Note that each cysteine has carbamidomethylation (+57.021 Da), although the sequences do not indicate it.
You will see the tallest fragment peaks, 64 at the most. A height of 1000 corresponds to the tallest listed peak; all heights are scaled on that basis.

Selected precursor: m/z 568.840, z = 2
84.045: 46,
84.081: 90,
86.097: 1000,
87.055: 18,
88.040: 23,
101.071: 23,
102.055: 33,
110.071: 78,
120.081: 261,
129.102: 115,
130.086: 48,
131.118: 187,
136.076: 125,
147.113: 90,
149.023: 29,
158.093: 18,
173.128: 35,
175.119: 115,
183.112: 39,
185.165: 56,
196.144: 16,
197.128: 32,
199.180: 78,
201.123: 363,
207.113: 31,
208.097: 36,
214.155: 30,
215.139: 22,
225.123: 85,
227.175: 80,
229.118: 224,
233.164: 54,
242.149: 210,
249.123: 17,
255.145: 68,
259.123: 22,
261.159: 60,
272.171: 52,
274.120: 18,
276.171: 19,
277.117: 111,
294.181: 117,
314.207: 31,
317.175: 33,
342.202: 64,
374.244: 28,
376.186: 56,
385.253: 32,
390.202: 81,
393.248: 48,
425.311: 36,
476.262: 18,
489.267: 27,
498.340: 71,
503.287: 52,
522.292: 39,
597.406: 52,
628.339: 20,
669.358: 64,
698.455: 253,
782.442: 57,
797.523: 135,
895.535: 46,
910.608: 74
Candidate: LQILFEVFK
Conf.: 0.99
Competing matches: -
Modifications: none; Molecular formula: C57H89N11O13; Calculated mass: 1135.6641 Da; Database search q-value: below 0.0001; Species: Schistosoma mansoni; Order taken from the database: L1-Q2
Assigned peaks: immonium E-H2O (84.045), immonium K-NH3 (84.081), immonium L/I (86.097), immonium Q (101.071), immonium E (102.055), immonium F (120.081), y1-H2O (129.102), y1-NH3 (130.086), y1 (147.113), a2 (214.155), b2-NH3 (225.123), b2 (242.149), y2-H2O (276.171), y2 (294.181), ILF internal (374.244), FEV internal (376.186), LFE internal (390.202), y3 (393.248), LFEV internal (489.267), y8-H2O^2 (503.287), y4 (522.292), y5 (669.358), y6 (782.442), y7 (895.535)

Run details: The biological material was derived from Schistosoma mansoni. Digestion protease: trypsin.